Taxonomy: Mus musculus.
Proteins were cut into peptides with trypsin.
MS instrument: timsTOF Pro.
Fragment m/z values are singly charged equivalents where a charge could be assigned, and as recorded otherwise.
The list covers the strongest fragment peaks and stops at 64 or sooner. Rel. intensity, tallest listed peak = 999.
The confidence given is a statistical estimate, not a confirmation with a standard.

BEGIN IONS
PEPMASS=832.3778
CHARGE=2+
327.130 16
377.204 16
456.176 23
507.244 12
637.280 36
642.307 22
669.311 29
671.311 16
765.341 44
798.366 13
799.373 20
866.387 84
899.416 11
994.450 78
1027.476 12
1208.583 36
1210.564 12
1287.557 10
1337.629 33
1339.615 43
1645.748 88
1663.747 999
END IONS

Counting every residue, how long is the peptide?
The peptide is 12 residues long.

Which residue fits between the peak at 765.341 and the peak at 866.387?
For a gap of 101.046, the match is threonine (T), with residue mass 101.048.

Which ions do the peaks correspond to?
  377.204 y3
  637.280 y5
  765.341 y6
  866.387 y7
  994.450 y8
  1208.583 y9
  1337.629 y10
  669.311 y10 2+
  327.130 b2
  456.176 b3
  798.366 b5
  899.416 b6
  1027.476 b7
  1287.557 b9
  1663.747 precursor
  507.244 int. YEK(+86.04)

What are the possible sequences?
YYEK(+86.04)QTQMETEK (prob. 0.90)

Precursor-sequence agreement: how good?
The m/z calculates to 832.3796, so the error is -2.2 ppm.

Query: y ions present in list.
y3, y5, y6, y7, y8, y9 and y10.

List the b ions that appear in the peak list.
b2, b3, b5, b6, b7 and b9.